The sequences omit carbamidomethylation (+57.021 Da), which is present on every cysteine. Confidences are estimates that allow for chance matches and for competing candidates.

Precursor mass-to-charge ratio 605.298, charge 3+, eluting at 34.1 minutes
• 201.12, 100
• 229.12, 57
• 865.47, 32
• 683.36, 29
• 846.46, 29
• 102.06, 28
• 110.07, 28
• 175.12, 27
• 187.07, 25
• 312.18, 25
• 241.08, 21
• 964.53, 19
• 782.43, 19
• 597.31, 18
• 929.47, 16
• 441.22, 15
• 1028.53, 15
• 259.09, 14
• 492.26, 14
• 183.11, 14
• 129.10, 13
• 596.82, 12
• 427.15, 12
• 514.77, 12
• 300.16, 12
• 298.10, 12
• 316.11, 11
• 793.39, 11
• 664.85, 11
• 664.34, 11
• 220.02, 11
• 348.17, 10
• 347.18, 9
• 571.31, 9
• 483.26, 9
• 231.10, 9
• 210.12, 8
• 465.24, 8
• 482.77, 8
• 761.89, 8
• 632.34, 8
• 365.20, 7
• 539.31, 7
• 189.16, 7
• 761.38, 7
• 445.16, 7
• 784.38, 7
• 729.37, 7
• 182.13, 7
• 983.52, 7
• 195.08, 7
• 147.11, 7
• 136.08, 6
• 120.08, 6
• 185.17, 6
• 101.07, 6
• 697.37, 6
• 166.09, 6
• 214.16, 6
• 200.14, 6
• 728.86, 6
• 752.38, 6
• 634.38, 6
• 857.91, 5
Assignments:
| m/z | ion |
|---|---|
| 175.12 | y1 +R |
| 312.18 | y2 +H |
| 441.22 | y3 +E |
| 683.36 | y4 +K(+114.04) |
| 782.43 | y5 +V |
| 929.47 | y6 +M(+15.99) |
| 465.24 | y6++ |
| 1028.53 | y7 +V |
| 514.77 | y7++ |
| 571.31 | y8++ +I |
| 664.34 | y10++ +GE |
| 728.86 | y11++ +E |
| 793.39 | y12++ +E |
| 857.91 | y13++ +E |
| 229.12 | b2 +VE |
| 865.47 | y6-CH4SO |
| 964.53 | y7-CH4SO |
| 482.77 | y7-CH4SO++ |
| 539.31 | y8-CH4SO++ |
| 632.34 | y10-CH4SO++ |
| 761.38 | y12-CH4SO++ |
| 784.38 | y12-H2O++ |
| 201.12 | a2 |
| 187.07 | int. EG |
| 231.10 | int. EE-CO |
| 241.08 | int. EE-H2O |
| 259.09 | int. EE |
| 298.10 | int. EEG-H2O |
| 300.16 | int. GEI |
| 316.11 | int. EEG |
| 445.16 | int. EEEG |
| 102.06 | immonium E |
| 110.07 | immonium H |
| 664.85 | y10++ isotope |
| 729.37 | y11++ isotope |
| 761.89 | y12-CH4SO++ isotope |
Best hit: VEEEGEIVM(+15.99)VK(+114.04)EHR (confidence 99%)
Chemical formula: C75H124N22O28S
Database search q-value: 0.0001
Protein: Rap guanine nucleotide exchange factor 2 (RAPGEF2, Q9Y4G8)
Order taken from the database: G5-E6

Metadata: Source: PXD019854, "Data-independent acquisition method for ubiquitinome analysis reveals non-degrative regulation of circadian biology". The material is from Homo sapiens. Recorded for this sample: strain: U2OS; material: cells; treatment: MG132 (proteasome inhibitor); dose: 10 µM; time: 4 h; medium: DMEM with 10% fetal bovine serum; extract: diGly (K-ε-GG) antibody enrichment; fraction: pool P2. The digestion used trypsin. Spectra from Q Exactive, fragmentation method HCD.